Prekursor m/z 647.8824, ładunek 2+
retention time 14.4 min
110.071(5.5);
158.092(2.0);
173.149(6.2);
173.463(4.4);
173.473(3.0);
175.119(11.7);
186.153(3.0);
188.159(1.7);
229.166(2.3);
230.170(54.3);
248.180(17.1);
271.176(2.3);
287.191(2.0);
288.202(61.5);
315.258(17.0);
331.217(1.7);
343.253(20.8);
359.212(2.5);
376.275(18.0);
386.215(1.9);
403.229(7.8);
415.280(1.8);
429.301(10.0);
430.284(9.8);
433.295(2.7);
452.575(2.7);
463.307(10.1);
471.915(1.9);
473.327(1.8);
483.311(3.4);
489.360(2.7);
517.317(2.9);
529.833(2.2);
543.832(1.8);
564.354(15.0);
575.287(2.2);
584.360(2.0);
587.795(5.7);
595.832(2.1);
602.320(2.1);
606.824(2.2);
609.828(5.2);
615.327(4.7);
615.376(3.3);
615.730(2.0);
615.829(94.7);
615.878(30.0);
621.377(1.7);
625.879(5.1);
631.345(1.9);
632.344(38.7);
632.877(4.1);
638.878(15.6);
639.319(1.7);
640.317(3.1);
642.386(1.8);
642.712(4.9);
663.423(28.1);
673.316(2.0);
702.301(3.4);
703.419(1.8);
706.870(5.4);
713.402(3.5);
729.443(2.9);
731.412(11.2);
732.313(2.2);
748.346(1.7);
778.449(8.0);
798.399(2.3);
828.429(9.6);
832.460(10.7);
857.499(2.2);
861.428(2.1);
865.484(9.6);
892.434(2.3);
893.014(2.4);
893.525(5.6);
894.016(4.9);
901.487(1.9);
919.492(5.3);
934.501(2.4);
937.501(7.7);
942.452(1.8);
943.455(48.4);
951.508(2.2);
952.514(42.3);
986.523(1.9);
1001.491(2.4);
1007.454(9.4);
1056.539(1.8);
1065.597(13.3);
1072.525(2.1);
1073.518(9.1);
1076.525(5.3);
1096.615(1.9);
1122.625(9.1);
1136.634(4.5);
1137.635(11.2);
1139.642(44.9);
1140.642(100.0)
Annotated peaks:
230.170: intact tag
315.258: a1+
343.253: b1+
376.275: y1+
430.284: b2+
463.307: y2+
517.317: b3+
564.354: y3+
632.344: b4+
638.878: precursor-H2O++
663.423: y4+
703.419: a5+
713.402: b5-H2O+
731.412: b5+
778.449: y5+
832.460: b6+
865.484: y6+
901.487: b7-H2O+
919.492: b7+
934.501: y7-H2O+
952.514: y7+
Assignment: [TMT6plex]-ISSDVTSK[TMT6plex]
Confidence: secure, 99%
Other candidates: none close
Elemental formula: C50[13C]8H101N11[15N]2O19 | Calculated monoisotopic mass: 1293.7546 Da | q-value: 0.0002 | Observed mass: 1293.750 Da | Residues the ladder does not order: none

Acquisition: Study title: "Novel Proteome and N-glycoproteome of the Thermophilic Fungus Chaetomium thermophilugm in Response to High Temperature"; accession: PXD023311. The sample is from Thermochaetoides thermophila. The proteins had been digested by trypsin. MS/MS on Q Exactive Plus, fragmentation by HCD.